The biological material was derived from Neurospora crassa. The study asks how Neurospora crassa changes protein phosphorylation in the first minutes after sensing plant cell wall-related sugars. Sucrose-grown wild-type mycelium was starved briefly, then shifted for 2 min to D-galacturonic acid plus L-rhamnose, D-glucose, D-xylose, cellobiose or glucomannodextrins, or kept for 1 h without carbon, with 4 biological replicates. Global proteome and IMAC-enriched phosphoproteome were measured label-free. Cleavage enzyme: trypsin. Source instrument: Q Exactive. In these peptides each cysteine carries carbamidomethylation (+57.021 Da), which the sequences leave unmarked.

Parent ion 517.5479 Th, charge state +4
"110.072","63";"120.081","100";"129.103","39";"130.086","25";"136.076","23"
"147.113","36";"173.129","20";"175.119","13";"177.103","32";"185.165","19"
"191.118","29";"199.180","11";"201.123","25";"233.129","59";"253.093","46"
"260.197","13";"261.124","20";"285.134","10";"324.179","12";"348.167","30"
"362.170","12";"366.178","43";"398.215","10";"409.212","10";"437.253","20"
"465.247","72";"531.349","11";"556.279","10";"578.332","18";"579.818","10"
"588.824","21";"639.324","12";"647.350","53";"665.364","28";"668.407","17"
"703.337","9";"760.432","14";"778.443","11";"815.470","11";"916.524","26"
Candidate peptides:
  HDLVISLIPYTFHATVIK (confidence 99%)
PTMs: none
Mass error: +2.9 ppm
Intensity explained: 85%
Cleavages seen: 13 of 17
Taxon: Neurospora crassa
Neutral mass: 2066.162 Da
Ions assigned: y1 147.113 | y2 260.197 | y5 531.349 | y6 668.407 | y7 815.470 | y8 916.524 | y10²⁺ 588.824 | b2 253.093 | b3 366.178 | b4 465.247 | b4²⁺ 233.129 | b5 578.332 | b6 665.364 | b7 778.443 | y1-H2O 129.103 | y1-NH3 130.086 | y10-H2O²⁺ 579.818 | b3-H2O 348.167 | b6-H2O 647.350 | b6-H2O²⁺ 324.179 | b7-H2O 760.432 | a4 437.253 | int(IS-CO) 173.129 | int(IS) 201.123 | int(PY) 261.124 | int(FH) 285.134 | int(PYT) 362.170 | imm(H) 110.072 | imm(F) 120.081 | imm(Y) 136.076